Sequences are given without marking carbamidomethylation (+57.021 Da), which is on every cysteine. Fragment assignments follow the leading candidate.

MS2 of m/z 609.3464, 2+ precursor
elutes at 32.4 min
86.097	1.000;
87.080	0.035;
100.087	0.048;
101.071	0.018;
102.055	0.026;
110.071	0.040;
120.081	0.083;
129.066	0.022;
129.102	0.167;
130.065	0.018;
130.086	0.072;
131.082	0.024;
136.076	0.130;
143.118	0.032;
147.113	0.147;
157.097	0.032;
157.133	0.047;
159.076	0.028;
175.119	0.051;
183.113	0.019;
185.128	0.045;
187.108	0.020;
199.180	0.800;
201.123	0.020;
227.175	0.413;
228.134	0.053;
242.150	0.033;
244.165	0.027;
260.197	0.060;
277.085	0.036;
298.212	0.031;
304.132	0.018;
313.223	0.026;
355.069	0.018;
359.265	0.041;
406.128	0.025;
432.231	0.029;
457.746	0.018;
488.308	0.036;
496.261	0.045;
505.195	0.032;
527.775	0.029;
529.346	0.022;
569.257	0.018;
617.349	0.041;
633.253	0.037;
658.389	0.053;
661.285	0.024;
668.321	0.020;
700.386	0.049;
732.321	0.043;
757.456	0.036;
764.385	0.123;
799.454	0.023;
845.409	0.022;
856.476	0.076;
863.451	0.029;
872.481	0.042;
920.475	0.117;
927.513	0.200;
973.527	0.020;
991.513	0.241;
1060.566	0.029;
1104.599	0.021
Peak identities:
  86.097 imm L/I
  101.071 internal AG-CO
  102.055 imm E
  129.066 internal AG
  129.102 y1-H2O
  130.086 y1-NH3
  147.113 y1
  157.097 internal GV
  157.133 internal LA-CO
  185.128 internal LA
  199.180 a2
  227.175 b2
  228.134 internal AGV
  242.150 internal LAG
  260.197 y2
  277.085 internal M(ox)E
  298.212 b3
  304.132 internal GVM(ox)
  359.265 y3
  406.128 internal M(ox)EQ(deam)
  432.231 y7 2+
  488.308 y4
  496.261 y9 2+
  505.195 internal VM(ox)EQ(deam)
  617.349 y5
  700.386 y6-CH4SO
  764.385 y6
  799.454 y7-CH4SO
  856.476 y8-CH4SO
  863.451 y7
  920.475 y8
  927.513 y9-CH4SO
  991.513 y9
  1104.599 y10
Plausible peptides:
- LLAGVM(ox)EQ(deam)VIK | 0.99
PTMs: oxidation on M6 and deamidation on Q8
Molecular formula: C54H96N12O17S
Monoisotopic mass: 1216.6737 Da
Mass error: +3.7 ppm
Matched intensity: 80%
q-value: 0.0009
From protein: Glutamate dehydrogenase (Cthe_0374, A3DCD3)
Taxon: Acetivibrio thermocellus
Stretches of unproven order: none

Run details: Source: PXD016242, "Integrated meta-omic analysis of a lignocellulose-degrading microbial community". Conditions of this sample: organism: SEM1b microbial consortium (Ruminiclostridium thermocellum, Coprothermobacter proteolyticus, Methanothermobacter thermautotrophicus and others); material: cells from culture; medium: spruce cellulose medium; time: 23 h. Digestion enzyme: trypsin. Instrument used: Q Exactive. Fragmentation used: HCD.